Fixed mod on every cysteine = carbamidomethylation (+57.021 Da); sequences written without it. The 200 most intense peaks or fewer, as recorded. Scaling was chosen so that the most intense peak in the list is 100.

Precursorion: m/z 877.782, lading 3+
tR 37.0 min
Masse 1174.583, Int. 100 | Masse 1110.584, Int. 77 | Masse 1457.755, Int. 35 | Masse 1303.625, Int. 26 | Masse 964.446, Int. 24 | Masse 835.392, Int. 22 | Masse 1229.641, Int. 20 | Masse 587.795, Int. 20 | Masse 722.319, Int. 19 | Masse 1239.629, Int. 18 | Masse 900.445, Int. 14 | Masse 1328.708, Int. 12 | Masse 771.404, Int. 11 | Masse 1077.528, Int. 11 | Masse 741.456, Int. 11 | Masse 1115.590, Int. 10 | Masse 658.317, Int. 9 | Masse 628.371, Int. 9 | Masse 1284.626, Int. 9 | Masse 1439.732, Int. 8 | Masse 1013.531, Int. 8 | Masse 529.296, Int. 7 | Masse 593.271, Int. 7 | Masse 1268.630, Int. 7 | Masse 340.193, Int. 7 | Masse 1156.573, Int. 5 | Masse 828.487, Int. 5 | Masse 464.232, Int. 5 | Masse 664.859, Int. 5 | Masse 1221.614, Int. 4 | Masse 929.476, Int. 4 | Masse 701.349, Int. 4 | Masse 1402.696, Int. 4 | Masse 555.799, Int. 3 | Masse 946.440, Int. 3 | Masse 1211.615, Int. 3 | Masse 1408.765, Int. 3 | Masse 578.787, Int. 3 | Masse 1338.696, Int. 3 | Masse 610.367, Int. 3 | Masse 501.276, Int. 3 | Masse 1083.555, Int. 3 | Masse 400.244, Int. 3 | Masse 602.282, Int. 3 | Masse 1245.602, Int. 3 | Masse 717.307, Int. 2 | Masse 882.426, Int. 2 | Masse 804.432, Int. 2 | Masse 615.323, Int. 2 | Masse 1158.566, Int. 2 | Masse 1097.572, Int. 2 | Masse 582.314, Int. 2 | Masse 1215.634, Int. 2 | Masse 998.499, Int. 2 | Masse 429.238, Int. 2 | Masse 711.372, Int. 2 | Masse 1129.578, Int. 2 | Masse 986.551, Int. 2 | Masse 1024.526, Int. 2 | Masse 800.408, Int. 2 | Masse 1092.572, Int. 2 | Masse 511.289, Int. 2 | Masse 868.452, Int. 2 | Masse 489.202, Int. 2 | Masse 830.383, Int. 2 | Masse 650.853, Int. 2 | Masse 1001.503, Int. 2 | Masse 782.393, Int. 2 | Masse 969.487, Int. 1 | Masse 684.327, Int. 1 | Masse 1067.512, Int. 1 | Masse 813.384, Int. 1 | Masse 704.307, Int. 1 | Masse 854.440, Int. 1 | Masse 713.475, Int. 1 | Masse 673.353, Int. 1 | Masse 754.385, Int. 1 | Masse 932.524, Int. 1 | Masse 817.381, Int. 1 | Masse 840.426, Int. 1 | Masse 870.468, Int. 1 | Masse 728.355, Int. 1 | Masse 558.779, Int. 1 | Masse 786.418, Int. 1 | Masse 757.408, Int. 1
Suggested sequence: AKDTIVLSTGENVEPLEIEEAAM[Oxidation]R 99%
Calculated mass: 2630.3109 Da; Share of listed intensity explained: 83%; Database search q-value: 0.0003
Fragment ions:
1174.583	y10
1110.584	y10-CH4SO
1457.755	b14
1303.625	y11
964.446	y8
835.392	y7
1229.641	b12
587.795	y10++
722.319	y6
1239.629	y11-CH4SO
900.445	y8-CH4SO
1328.708	b13
771.404	y7-CH4SO
1077.528	y9
741.456	b7
1115.590	b11
658.317	y6-CH4SO
628.371	b6
1439.732	b14-H2O
1013.531	y9-CH4SO
529.296	b5
593.271	y5
1156.573	y10-H2O
828.487	b8
464.232	y4
664.859	b13++
1402.696	y12
555.799	y10-CH4SO++
946.440	y8-H2O
578.787	y10-H2O++
1338.696	y12-CH4SO
610.367	b6-H2O
615.323	b12++
582.314	internal PLEIE
429.238	internal DTIV
986.551	b10
511.289	b5-H2O
704.307	y6-H2O
817.381	y7-H2O

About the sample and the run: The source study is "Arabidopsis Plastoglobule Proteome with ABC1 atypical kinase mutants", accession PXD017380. Source species: Arabidopsis thaliana. Conditions of this sample: strain: Col-0; time: 2.5 weeks growth; medium: soil, 16 hour photoperiod. The proteins were cleaved with trypsin. Acquired on Q Exactive.